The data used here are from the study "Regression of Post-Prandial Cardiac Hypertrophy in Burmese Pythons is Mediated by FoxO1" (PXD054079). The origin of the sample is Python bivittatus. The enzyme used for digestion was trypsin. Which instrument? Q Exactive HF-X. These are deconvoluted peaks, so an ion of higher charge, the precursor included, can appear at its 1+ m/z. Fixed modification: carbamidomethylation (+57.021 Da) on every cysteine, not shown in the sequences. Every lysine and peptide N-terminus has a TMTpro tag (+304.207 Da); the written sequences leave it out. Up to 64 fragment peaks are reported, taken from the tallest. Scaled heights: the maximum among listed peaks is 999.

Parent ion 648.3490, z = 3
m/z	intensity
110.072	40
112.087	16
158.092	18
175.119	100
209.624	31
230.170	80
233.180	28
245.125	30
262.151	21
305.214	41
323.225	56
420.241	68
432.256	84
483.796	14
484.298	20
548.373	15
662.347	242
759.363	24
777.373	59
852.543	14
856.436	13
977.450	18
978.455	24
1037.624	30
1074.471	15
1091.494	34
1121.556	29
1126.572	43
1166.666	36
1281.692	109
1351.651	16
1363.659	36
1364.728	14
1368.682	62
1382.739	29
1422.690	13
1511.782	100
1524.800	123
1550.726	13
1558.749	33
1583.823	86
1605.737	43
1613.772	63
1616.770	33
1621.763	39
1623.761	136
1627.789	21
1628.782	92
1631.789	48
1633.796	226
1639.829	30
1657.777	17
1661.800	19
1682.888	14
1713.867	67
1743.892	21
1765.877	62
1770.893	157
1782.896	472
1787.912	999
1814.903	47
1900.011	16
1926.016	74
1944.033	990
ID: DKNAEDTEAVSR
Match probability: 99%
Mods: only the fixed ones | Formula: C68[13C]14H137N19[15N]4O30 | Calculated mass: 1942.0253 Da | Organism: Python bivittatus | Measured neutral mass: 1942.025 Da | Residues the ladder does not order: A9-V10
Identified fragments: 662.347 y6, 1281.692 b6, 1511.782 b8, 175.119 y1, 432.256 y4, 420.241 b1, 777.373 y7, 305.214 intact tag, 1166.666 b5, 1091.494 y10, 1037.624 b4, 245.125 y2-NH3, 1382.739 b7, 759.363 y7-H2O, 262.151 y2, 977.450 y9, 158.092 y1-NH3, 112.087 Imm-R-NH3, 1074.471 y10-NH3, 852.543 b2, 483.796 b3^2, 1364.728 b7-H2O